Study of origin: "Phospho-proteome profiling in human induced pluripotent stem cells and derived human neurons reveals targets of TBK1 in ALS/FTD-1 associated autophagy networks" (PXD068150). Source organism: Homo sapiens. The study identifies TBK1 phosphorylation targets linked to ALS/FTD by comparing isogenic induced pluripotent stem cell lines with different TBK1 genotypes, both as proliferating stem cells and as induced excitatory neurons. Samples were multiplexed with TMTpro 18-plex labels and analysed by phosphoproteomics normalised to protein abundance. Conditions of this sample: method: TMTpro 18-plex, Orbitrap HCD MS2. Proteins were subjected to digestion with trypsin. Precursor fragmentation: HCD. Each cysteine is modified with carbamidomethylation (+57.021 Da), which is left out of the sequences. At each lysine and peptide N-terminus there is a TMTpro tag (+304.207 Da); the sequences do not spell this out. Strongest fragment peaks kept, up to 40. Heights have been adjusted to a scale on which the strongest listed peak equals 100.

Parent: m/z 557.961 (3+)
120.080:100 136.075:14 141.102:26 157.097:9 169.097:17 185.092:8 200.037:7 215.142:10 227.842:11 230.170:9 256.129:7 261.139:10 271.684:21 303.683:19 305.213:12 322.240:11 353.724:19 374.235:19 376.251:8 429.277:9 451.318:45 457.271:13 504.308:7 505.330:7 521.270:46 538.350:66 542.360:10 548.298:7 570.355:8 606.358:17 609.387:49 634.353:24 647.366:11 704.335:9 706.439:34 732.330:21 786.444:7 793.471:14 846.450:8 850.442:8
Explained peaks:
451.32: y1 +K
538.35: y2 +S
609.39: y3 +A
706.44: y4 +P
353.72: y4 2+
793.47: y5 +S
732.33: b3 +S[Phospho]M[Oxidation]I
521.27: b2-H3PO4
634.35: b3-H3PO4
704.34: a3
141.10: int. PA-CO
157.10: int. SP-CO
169.10: int. PA
185.09: int. SP
256.13: int. SPA
120.08: immonium F
305.21: cleaved tag
Peptide matches: {"S[Phospho]M[Oxidation]IFSPASK": 0.99}
Modified residues: phosphorylation on S1 and oxidation on M2
Molecular formula: C59[13C]14H121N12[15N]4O23PS
Matched intensity: 67%
Backbone bonds with an ion: 6 of 8
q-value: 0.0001
Protein match: Stromal interaction molecule 2 (STIM2, Q9P246)
Organism: Homo sapiens
Order not shown by the fragments: S1-I3